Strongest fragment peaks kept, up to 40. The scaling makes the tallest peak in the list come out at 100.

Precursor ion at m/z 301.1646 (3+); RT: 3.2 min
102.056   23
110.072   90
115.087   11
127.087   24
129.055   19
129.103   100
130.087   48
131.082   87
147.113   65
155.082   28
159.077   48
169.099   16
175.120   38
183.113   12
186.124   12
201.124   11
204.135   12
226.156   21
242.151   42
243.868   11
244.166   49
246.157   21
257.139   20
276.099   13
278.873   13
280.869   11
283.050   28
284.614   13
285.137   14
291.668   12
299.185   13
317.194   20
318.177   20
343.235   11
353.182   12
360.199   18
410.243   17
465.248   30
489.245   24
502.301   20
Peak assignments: {"y1 +R": 175.120, "y2 +A": 246.157, "y3 +A": 317.194, "b2 +KP": 226.156, "y3-H2O": 299.185, "b3-H2O²⁺": 169.099, "immonium E": 102.056}
Best match: KPETEAAR (70%); something else (30%)
Measured neutral mass: 900.472 Da

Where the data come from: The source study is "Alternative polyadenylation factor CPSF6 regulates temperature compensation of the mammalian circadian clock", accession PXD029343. The sample originates from Homo sapiens. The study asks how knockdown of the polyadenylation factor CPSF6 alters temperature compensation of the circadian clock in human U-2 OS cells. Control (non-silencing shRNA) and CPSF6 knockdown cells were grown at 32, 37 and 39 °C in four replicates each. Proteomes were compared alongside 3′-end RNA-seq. Conditions of this sample: strain: U-2 OS; material: cells. The protease here was trypsin. Instrument: Q Exactive HF; fragmentation: HCD.